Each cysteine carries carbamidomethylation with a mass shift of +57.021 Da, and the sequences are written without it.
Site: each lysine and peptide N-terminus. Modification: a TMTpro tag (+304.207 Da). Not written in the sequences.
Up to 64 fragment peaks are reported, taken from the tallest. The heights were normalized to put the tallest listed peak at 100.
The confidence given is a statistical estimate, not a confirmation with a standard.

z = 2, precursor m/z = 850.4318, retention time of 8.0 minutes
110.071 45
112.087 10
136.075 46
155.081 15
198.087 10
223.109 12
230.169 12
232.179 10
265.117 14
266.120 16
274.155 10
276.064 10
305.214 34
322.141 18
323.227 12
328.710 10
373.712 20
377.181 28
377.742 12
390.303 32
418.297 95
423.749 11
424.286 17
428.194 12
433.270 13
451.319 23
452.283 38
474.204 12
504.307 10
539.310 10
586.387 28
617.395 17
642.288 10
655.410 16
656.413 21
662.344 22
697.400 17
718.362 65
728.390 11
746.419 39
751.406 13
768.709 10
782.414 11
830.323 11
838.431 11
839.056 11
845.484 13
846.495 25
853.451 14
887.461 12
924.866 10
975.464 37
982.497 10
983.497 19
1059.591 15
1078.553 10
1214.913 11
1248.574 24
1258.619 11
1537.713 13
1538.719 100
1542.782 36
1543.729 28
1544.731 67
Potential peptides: {"FSWGAEGQRPGFG": "high"}
Elemental formula: C72[13C]7H111N19[15N]2O21
Calculated mass: 1698.8439 Da
Precursor mass error: +3.0 ppm
Explained intensity: 25%
Bond coverage: 8 of 12
Taxon: Homo sapiens
Measured neutral mass: 1698.849 Da
Residues the ladder does not order: G7-R9, P10-G11, F12-G13
Peak assignments:
110.071 45 ?
112.087 10 Imm-R-NH3
136.075 46 ?
155.081 15 ?
198.087 10 ?
223.109 12 y2
230.169 12 ?
232.179 10 ?
265.117 14 ?
266.120 16 ?
274.155 10 ?
276.064 10 ?
305.214 34 intact tag
322.141 18 ?
323.227 12 ?
328.710 10 ?
373.712 20 ?
377.181 28 y4
377.742 12 ?
390.303 32 ?
418.297 95 ?
423.749 11 ?
424.286 17 a1
428.194 12 ?
433.270 13 ?
451.319 23 ?
452.283 38 b1
474.204 12 ?
504.307 10 ?
539.310 10 b2
586.387 28 ?
617.395 17 ?
642.288 10 ?
655.410 16 ?
656.413 21 ?
662.344 22 b9++
697.400 17 a3
718.362 65 y7
728.390 11 ?
746.419 39 ?
751.406 13 ?
768.709 10 ?
782.414 11 b4
830.323 11 ?
838.431 11 ?
839.056 11 ?
845.484 13 ?
846.495 25 ?
853.451 14 b5
887.461 12 ?
924.866 10 ?
975.464 37 y10
982.497 10 b6
983.497 19 ?
1059.591 15 ?
1078.553 10 ?
1214.913 11 ?
1248.574 24 y12
1258.619 11 ?
1537.713 13 ?
1538.719 100 ?
1542.782 36 ?
1543.729 28 ?
1544.731 67 ?

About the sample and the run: In terms of species, the sample is from Homo sapiens. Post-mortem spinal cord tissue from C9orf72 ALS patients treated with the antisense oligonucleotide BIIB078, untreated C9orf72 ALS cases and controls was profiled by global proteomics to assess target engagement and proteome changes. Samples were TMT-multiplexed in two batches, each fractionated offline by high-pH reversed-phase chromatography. Sample details: run type: fraction series; material: spinal cord tissue; extract: high-pH reversed-phase peptide fraction; fraction: 05. The enzyme used for digestion was trypsin. Acquisition details: instrument Orbitrap Astral, fragmentation HCD.